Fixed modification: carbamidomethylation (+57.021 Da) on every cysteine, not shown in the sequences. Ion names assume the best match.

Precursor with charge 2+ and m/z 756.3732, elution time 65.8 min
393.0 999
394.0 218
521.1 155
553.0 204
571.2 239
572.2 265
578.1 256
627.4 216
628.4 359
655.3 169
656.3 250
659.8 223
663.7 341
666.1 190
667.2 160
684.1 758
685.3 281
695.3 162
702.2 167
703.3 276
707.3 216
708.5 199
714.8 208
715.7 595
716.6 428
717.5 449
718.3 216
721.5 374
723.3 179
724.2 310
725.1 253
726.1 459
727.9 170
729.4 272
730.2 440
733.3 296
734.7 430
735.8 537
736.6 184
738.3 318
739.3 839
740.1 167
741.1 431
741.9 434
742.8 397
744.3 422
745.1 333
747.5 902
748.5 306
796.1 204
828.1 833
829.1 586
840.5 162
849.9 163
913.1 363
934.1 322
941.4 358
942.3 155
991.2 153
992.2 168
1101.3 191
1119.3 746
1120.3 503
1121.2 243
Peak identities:
y3	393.0
y4	521.1
y5	578.1
y6	741.1
y7	828.1
y8	941.4
b6	571.2
b7	684.1
b9	934.1
b10	991.2
b11	1119.3
b6-H2O	553.0
b7-H2O	666.1
b11-H2O	1101.3
precursor-H2O 2+	747.5
y3 isotope	394.0
b7 isotope	685.3
y8 isotope	942.3
b11 isotope	1120.3
Candidates, best first:
* LTGDALLSYGQPNY (confidence 0.90)
PTMs: none
Elemental formula: C68H102N16O23
Precursor mass error: +1.0 ppm
Backbone bonds with an ion: 6 of 13
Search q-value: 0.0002

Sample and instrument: Peptides were produced with trypsin as the protease. Fragmentation mode: CID. The fragment scans are low resolution (about ±0.5 m/z).